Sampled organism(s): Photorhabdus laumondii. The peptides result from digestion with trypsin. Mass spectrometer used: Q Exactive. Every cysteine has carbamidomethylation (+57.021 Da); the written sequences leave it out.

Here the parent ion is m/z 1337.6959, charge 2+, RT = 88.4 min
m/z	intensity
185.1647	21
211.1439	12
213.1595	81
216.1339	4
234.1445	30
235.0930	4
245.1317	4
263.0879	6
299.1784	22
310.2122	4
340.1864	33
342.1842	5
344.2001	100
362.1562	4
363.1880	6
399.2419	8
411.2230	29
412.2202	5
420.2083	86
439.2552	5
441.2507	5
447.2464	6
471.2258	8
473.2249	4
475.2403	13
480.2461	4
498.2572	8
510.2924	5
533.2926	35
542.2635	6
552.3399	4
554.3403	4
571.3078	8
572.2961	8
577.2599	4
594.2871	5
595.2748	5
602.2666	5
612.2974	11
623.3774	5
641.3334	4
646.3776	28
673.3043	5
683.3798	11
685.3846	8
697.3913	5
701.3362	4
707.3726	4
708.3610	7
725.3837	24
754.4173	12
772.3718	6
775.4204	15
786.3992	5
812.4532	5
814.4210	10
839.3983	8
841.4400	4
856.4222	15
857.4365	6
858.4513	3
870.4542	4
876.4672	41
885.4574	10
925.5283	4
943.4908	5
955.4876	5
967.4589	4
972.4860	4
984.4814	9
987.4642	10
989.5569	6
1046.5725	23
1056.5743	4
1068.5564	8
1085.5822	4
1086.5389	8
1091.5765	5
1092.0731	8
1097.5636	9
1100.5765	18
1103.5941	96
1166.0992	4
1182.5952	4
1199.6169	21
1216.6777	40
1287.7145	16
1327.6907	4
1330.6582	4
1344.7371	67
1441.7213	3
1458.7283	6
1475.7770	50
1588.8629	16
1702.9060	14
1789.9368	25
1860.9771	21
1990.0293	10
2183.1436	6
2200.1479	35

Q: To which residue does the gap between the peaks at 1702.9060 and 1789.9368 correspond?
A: Gap 87.0308: serine (S), residue mass 87.0320.

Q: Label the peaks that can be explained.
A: y2 (234.1445), y3 (363.1880), y4 (420.2083), y5 (533.2926), y6 (646.3776), y7 (775.4204), y8 (876.4672), y9 (989.5569), y10 (1046.5725), y11 (1103.5941), y12 (1216.6777), y13 (1287.7145), y14 (1344.7371), y15 (1475.7770), y16 (1588.8629), y17 (1702.9060), y18 (1789.9368), y19 (1860.9771), y20 (1990.0293), y22 (2200.1479), y22 2+ (1100.5765), y23 2+ (1166.0992), b2 (213.1595), b3 (344.2001), b4 (475.2403), b5 (572.2961), b6 (685.3846), b7 (814.4210), b8 (885.4574), b9 (972.4860), b10 (1086.5389), b11 (1199.6169), b12 (1330.6582), b14 (1458.7283), y2-H2O (216.1339), y8-H2O (858.4513), y11-H2O (1085.5822), y22-NH3 (2183.1436), y22-H2O 2+ (1091.5765), y22-NH3 2+ (1092.0731), b11-NH3 (1182.5952), a2 (185.1647), a4 (447.2464), int. PL (211.1439), int. MM-CO (235.0930), int. IM (245.1317), int. MM (263.0879), int. PLE (340.1864), int. MPL (342.1842), int. PLEA (411.2230), int. MPLE (471.2258), int. IMMP (473.2249), int. PLEAS (498.2572), int. PLEASN (612.2974), int. PLEA iso1 (412.2202)

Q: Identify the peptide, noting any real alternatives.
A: VIMMPLEASNLMGAIGGITELIGESK (99%)

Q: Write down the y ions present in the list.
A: y2, y3, y4, y5, y6, y7, y8, y9, y10, y11, y12, y13, y14, y15, y16, y17, y18, y19, y20, y22 and y23.

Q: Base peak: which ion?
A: m/z 344.2001 represents b3, namely the first 3 residues (VIM), charge 1+.

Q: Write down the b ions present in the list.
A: b2, b3, b4, b5, b6, b7, b8, b9, b10, b11, b12 and b14.

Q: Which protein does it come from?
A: Protein QmcA (GPY51_11310, A0A6L9JKT9), residues 278 to 303.